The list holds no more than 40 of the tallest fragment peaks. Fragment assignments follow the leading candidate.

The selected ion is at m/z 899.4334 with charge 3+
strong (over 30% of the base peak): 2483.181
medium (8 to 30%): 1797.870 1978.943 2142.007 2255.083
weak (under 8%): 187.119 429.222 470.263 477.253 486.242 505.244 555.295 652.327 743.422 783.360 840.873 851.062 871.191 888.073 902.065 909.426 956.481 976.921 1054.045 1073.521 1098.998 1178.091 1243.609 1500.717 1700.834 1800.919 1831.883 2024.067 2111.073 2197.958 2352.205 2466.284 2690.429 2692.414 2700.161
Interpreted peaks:
743.422,y7+
1700.834,y16+
1831.883,y17+
1978.943,y18+
2142.007,y19+
2255.083,y20+
2483.181,y22+
555.295,b5+
505.244,int PMLY
783.360,int PMLYFM
Best match: NVPMLYFMGDDDGQLEKLPEVSAK (probable)
Modifications: none | Monoisotopic mass: 2695.2873 Da | Precursor mass error: -3.3 ppm | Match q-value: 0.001 | Neutral mass: 2695.278 Da

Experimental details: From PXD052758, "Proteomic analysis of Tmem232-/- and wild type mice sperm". The sample was sourced from Mus musculus. Sample details: material: sperm from caudal epididymis; time: 8 weeks old; multiplexed genotypes: Tmem232 knockout and wild type. Cleaved with trypsin. Source instrument: timsTOF Pro. These are deconvoluted peaks, so an ion of higher charge, the precursor included, can appear at its 1+ m/z.